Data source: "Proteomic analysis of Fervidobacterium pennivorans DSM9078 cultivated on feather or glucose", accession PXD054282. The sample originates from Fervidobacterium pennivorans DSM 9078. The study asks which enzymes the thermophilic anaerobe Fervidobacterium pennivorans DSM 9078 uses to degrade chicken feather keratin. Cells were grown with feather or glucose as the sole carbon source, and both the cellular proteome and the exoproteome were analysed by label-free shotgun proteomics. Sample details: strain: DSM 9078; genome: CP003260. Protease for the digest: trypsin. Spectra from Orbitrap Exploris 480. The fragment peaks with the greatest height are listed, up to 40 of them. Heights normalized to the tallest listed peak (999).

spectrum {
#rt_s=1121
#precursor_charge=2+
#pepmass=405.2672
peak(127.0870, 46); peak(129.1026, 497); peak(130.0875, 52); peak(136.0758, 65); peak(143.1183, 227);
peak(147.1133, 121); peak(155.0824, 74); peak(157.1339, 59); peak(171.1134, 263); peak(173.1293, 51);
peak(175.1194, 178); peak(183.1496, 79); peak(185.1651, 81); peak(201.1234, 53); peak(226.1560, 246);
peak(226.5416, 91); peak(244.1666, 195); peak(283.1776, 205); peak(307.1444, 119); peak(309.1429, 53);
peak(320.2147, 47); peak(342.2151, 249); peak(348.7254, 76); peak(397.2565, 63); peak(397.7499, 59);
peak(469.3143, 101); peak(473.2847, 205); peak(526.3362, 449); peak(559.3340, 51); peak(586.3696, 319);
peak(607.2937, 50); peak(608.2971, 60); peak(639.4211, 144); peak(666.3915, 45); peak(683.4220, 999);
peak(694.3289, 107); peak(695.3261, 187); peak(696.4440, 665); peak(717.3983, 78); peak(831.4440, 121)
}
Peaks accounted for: 129.1026 y1-H2O+, 130.0875 y1-NH3+, 143.1183 a2+, 147.1133 y1+, 171.1134 b2+, 226.1560 y2-H2O+, 244.1666 y2+, 283.1776 internal-GPK, 320.2147 y6++, 348.7254 y7++, 469.3143 y4+, 526.3362 y5+, 639.4211 y6+, 696.4440 y7+
Assignment: IGIGPKPK [confident, 99%]
PTMs: none
Monoisotopic mass: 808.5171 Da
Precursor mass error: +3.4 ppm
Share of listed intensity explained: 48%
Source protein: Peptidyl-tRNA hydrolase (pth, H9UBU9)
Protein's organism: Fervidobacterium pennivorans
Observed mass: 808.520 Da
Residues whose order the peaks leave open: P5-K6